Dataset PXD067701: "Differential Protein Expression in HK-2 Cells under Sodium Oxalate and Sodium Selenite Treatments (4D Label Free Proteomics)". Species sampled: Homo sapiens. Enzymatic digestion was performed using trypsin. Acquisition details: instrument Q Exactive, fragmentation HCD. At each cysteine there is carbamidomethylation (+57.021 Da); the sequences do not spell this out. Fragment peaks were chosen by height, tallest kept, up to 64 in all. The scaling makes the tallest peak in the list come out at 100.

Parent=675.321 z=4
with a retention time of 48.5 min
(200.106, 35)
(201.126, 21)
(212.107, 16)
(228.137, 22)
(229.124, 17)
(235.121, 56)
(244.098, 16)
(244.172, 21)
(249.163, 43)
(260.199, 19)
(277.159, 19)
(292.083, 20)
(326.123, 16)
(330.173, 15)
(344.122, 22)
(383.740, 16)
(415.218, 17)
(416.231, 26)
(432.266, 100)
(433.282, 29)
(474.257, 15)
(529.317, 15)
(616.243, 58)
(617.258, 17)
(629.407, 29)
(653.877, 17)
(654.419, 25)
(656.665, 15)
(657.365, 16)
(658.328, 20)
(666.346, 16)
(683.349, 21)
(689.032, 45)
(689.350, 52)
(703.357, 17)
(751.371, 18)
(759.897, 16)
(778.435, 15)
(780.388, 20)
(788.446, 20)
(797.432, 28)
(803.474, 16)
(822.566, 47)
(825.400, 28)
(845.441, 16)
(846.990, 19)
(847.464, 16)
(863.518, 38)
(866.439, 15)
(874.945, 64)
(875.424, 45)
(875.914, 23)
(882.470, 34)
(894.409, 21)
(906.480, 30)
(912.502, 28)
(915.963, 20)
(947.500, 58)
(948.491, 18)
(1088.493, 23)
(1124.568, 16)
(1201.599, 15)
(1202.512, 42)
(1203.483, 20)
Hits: {"QTMASDPHSLEEFCSDPHAVAGALK": "low"}
Peak labels: y2 260.199, y7 629.407, y8^2 383.740, y9 863.518, y9^2 432.266, y14^2 751.371, y17^2 915.963, y18^3 656.665, b2-H2O 212.107, b6-H2O 616.243